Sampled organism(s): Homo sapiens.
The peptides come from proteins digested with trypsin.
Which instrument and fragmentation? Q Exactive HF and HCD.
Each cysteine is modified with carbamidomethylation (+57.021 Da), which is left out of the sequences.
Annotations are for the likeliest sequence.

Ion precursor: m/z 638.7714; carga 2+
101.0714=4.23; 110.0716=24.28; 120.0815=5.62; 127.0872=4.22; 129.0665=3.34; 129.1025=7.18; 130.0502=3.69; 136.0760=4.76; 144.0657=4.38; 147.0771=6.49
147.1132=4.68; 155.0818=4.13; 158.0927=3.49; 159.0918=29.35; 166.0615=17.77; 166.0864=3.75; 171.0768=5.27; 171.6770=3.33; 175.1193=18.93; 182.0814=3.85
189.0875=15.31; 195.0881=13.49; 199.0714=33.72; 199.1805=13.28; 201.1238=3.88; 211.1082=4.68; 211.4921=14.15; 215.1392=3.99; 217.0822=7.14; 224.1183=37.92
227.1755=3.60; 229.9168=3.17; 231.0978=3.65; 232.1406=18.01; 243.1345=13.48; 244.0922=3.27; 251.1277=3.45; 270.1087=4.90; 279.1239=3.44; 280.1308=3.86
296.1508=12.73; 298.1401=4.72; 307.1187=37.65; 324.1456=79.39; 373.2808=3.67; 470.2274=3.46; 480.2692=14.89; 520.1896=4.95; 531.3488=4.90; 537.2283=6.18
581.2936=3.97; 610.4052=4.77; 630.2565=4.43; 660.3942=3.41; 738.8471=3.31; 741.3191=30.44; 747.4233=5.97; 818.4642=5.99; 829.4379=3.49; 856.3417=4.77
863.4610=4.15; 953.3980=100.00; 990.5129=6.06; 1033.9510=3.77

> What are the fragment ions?
175.12 (y1+), 741.32 (y5+), 856.34 (y6+), 953.40 (y7+), 324.15 (b2+), 158.09 (y1-NH3+), 296.15 (a2+), 630.26 (prec-NH3++), 520.19 (internal-PDCF), 110.07 (H immonium), 120.08 (F immonium), 159.09 (W immonium)

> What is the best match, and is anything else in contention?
{"WHPDCFVCR": "99%"}

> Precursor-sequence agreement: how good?
The theoretical m/z is 638.7711, which gives an error of +0.4 ppm.

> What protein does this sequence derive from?
Transforming growth factor beta-1-induced transcript 1 protein (TGFB1I1, O43294), residues 365 to 373.